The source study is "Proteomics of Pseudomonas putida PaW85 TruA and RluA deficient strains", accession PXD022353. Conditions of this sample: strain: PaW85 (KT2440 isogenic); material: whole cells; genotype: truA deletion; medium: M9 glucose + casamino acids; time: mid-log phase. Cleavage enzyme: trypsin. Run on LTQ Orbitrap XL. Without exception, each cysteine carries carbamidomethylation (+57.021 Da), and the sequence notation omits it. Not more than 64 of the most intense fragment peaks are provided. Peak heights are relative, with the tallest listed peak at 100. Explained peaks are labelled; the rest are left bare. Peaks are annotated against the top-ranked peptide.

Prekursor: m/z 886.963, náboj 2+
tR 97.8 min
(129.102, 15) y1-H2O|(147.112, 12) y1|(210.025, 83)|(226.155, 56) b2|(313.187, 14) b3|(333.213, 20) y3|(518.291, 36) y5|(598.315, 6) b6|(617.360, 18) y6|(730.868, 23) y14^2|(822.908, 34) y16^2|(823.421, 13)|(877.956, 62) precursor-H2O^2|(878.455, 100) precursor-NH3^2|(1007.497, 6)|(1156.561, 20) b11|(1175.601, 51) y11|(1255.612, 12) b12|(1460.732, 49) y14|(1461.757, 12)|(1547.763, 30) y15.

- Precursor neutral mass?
  Taking the proton mass 1.00728 off the m/z and then multiplying by 2 gives 1771.911 Da.

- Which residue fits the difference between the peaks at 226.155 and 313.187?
  A difference of 87.032 is observed; it matches serine (S), residue mass 87.032.

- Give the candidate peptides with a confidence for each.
  KPSPTSPNFAEVGQSVK (near certain, 99%)

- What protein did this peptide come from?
  Biotin carboxyl carrier protein of acetyl-CoA carboxylase (accB, Q88QD5), residues 91 to 107.